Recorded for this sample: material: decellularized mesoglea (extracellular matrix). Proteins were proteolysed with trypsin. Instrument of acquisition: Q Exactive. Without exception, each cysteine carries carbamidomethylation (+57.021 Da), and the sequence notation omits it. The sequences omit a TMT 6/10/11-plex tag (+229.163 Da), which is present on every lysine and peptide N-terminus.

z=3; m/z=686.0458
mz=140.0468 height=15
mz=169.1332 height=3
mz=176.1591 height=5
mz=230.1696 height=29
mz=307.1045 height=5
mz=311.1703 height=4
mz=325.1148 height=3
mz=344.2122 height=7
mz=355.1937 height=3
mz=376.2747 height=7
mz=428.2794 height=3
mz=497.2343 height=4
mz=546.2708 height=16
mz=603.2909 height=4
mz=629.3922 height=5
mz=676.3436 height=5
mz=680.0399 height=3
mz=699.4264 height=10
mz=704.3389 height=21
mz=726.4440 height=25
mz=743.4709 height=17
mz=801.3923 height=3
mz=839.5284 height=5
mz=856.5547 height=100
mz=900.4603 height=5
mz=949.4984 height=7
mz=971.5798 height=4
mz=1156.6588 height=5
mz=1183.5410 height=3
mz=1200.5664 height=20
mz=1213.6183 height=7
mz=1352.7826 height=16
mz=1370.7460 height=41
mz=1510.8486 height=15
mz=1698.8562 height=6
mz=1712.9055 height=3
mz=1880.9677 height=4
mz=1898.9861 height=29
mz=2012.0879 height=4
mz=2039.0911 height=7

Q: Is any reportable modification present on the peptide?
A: No reportable modification.

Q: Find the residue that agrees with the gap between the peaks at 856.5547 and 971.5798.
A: Gap of 115.0251 observed, consistent with residue mass 115.0269 for aspartate (D).

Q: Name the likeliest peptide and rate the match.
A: NSDGTPVNADIPNRK
Match confidence: 99%

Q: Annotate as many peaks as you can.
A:
mz,ion
230.1696,whole tag
311.1703,PVN internal
344.2122,b1
355.1937,GTPV internal
376.2747,y1
497.2343,PVNAD internal
546.2708,b3
603.2909,b4
629.3922,y3-NH3
676.3436,a5
680.0399,prec-H2O^3
704.3389,b5
726.4440,y4-NH3
743.4709,y4
801.3923,b6
839.5284,y5-NH3
856.5547,y5
900.4603,b7
971.5798,y6
1156.6588,y8
1183.5410,b10-NH3
1200.5664,b10
1352.7826,y10
1510.8486,y12
1712.9055,y14